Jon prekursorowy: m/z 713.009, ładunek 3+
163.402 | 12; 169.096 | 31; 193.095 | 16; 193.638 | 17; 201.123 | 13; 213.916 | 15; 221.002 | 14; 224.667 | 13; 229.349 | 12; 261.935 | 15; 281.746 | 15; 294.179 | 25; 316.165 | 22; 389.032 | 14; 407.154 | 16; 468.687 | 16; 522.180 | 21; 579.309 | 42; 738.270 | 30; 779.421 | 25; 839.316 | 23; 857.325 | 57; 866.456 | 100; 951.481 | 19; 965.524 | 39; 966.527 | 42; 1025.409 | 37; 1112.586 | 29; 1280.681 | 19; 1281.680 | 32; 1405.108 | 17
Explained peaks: 294.179 (y(2) +FK), 579.309 (y(5) +GID), 779.421 (y(7) +TV), 866.456 (y(8) +S), 965.524 (y(9) +V), 1112.586 (y(10) +F), 1280.681 (y(12) +PA), 407.154 (b(3) +(+57.02)-YAD), 522.180 (b(4) +D), 857.325 (b(7) +SFT), 1025.409 (b(9) +PA), 738.270 (b(6)-H2O), 839.316 (b(7)-H2O), 193.095 (a(1)), 169.096 (int. PA), 201.123 (int. TV), 316.165 (int. PAF), 966.527 (y(9) iso1)
Proposed peptides:
  (+57.02)-YADDSFTPAFVSTVGIDFK | medium, 75%
Observed mass: 2136.005 Da

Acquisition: The analysed material came from Homo sapiens. Digestion protease: trypsin. The instrument in this experiment was Orbitrap Fusion Lumos; ions were fragmented by HCD.